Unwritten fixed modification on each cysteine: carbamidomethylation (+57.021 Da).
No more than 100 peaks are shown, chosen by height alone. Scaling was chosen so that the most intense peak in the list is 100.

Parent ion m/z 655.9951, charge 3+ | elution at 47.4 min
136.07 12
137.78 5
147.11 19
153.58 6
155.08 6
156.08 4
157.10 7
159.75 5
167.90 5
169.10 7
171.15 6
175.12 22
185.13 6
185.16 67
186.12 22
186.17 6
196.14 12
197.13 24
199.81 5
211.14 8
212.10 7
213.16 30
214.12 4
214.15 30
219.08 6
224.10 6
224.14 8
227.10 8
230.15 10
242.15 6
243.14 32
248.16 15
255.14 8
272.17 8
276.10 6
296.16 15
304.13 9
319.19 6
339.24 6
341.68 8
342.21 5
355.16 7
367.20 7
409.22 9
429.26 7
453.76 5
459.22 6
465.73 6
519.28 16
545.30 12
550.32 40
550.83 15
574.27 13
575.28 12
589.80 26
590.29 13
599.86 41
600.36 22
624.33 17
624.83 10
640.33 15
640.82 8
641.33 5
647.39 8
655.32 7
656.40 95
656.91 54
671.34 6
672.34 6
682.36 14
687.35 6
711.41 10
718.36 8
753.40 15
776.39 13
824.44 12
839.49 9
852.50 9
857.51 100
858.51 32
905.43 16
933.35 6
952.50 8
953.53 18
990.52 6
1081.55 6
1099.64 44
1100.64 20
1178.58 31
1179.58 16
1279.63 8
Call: QIAAM(ox)GVTPEQAAHEIQR
Confidence: 0.99
Bonds covered: 11 of 17 | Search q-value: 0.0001 | Species: Nitrospira moscoviensis
Peaks accounted for:
  1178.58 y10
  214.15 a2
  589.80 y10++
  175.12 y1
  1179.58 y10 iso1
  296.16 b3-NH3
  753.40 y6
  640.33 y11++
  682.36 y5
  590.29 y10++ iso1
  824.44 y7
  545.30 y4
  304.13 internal M(ox)GV
  718.36 y13++
  224.14 b2-H2O
  341.68 y5++
  1279.63 y11
  952.50 y8
  355.16 internal PEQ
  367.20 b4-NH3
  276.10 internal AM(ox)G
  242.15 b2
  687.35 b7
  1081.55 y9

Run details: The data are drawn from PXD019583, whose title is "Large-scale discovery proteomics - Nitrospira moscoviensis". This sample is of Nitrospira moscoviensis origin. Sample conditions: run type: fraction series; strain: M-1; genome: NZ_CP011801.1; material: cells; medium: NOB mineral salts medium with nitrite; setting: membrane bioreactor, steady state; extract: soluble protein fraction, high pH reversed-phase fractionated; fraction: high pH fraction 4. The protease here was trypsin. Spectra from Q Exactive.